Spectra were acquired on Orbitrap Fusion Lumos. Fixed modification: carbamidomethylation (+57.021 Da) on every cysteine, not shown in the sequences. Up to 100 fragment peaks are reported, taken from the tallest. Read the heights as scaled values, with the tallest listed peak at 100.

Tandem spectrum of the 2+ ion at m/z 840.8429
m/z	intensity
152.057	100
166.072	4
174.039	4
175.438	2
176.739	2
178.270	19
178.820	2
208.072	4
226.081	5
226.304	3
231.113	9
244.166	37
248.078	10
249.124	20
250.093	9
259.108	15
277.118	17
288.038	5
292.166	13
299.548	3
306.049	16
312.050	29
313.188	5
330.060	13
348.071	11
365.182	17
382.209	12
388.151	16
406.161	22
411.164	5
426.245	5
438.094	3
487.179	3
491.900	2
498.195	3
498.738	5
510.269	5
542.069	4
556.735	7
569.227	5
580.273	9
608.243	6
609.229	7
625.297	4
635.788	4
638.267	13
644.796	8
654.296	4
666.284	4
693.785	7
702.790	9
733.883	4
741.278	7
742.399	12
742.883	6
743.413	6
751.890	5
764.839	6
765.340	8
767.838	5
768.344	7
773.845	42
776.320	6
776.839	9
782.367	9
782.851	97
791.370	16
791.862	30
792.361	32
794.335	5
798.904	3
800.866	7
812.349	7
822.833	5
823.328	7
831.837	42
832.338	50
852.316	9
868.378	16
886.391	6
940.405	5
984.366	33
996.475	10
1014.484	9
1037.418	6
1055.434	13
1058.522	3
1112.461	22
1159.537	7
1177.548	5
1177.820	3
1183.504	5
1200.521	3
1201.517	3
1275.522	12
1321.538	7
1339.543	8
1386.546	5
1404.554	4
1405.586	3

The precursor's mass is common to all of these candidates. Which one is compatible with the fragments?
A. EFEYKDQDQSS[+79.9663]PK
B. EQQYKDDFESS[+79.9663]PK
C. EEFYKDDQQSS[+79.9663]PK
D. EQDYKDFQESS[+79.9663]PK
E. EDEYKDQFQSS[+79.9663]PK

Answer: A

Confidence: near certain
Annotation:
244.166	y(2)
249.124	a(2)
259.108	b(2)-H2O
277.118	b(2)
292.166	internal YK
313.188	y(3)-H3PO4
388.151	b(3)-H2O
406.161	b(3)
411.164	y(3)
487.179	internal DQDQ
498.195	y(4)
556.735	y(9)(2+)
569.227	b(4)
608.243	y(5)-H2O
609.229	y(5)-NH3
638.267	y(10)(2+)
693.785	y(11)-H2O(2+)
702.790	y(11)(2+)
741.278	y(6)
776.320	y(12)(2+)
791.862	parent-H3PO4(2+)
792.361	parent-H3PO4(2+) 13C
794.335	b(6)-H2O
812.349	b(6)
831.837	parent-H2O(2+)
832.338	parent-NH3(2+)
852.316	y(7)-NH3
886.391	y(8)-H3PO4
940.405	b(7)
984.366	y(8)
1014.484	y(9)-H3PO4
1037.418	b(8)-H2O
1055.434	b(8)
1112.461	y(9)
1177.548	y(10)-H3PO4
1183.504	b(9)
1275.522	y(10)
1339.543	b(11)-H3PO4
1386.546	y(11)-H2O
1404.554	y(11)